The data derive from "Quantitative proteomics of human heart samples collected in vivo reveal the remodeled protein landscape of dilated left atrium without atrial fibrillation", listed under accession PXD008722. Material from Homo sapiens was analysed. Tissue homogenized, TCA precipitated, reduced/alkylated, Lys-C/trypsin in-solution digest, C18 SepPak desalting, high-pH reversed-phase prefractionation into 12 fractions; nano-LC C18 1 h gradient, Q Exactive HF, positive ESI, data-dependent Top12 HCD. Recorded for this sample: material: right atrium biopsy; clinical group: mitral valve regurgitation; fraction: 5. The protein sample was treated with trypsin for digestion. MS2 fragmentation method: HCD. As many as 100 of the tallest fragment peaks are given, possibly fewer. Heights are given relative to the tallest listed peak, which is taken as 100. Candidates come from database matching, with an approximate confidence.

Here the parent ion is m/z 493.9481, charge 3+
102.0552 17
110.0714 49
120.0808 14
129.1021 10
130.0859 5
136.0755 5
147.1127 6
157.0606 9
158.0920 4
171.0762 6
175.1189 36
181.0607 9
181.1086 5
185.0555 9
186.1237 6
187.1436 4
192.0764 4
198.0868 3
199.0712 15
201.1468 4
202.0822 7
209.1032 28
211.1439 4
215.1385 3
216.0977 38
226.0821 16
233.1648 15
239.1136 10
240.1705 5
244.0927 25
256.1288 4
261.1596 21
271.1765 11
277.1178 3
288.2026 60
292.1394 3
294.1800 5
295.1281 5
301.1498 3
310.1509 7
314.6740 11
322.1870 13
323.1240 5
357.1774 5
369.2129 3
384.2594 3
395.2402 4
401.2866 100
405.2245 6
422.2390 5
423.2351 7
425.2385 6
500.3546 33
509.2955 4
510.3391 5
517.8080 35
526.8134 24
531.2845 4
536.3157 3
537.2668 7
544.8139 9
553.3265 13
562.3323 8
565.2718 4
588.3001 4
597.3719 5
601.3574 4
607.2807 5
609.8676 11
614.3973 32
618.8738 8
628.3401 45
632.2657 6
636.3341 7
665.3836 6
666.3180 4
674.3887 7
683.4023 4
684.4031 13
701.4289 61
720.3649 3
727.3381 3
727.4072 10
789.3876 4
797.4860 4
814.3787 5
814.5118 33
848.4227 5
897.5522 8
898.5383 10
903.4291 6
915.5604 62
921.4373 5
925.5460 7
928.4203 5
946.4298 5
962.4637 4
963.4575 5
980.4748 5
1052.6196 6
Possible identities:
1) NELAHTLSNVILR [99%]
PTMs: none
Molecular formula: C64H110N20O20
Theoretical neutral mass: 1478.8205 Da
Error: +1.3 ppm
Backbone bonds with an ion: 11 of 12
Species: Homo sapiens
Neutral mass: 1478.822 Da
Explained peaks: 102.0552 E immonium, 110.0714 H immonium, 158.0920 y1-NH3, 175.1189 y1, 181.1086 internal AH-CO, 187.1436 internal TL-CO, 201.1468 y3(2+), 202.0822 internal SN, 209.1032 internal AH, 215.1385 internal TL, 216.0977 a2, 226.0821 b2-H2O, 239.1136 internal HT, 244.0927 b2, 271.1765 y2-NH3, 288.2026 y2, 292.1394 internal AHT-H2O, 301.1498 internal SNV, 310.1509 internal AHT, 322.1870 internal LAH, 357.1774 b3, 384.2594 y3-NH3, 401.2866 y3, 423.2351 internal LAHT, 500.3546 y4, 517.8080 y9-H2O(2+), 526.8134 y9(2+), 553.3265 y10-H2O(2+), 562.3323 y10(2+), 565.2718 b5, 588.3001 b11-NH3(2+), 597.3719 y5-NH3, 609.8676 y11-H2O(2+), 614.3973 y5, 618.8738 y11(2+), 666.3180 b6, 674.3887 y12-H2O(2+), 684.4031 y6-NH3, 701.4289 y6, 797.4860 y7-NH3, 814.5118 y7, 848.4227 b8-H2O, 897.5522 y8-H2O, 898.5383 y8-NH3, 915.5604 y8, 962.4637 b9-H2O, 963.4575 b9-NH3, 980.4748 b9, 1052.6196 y9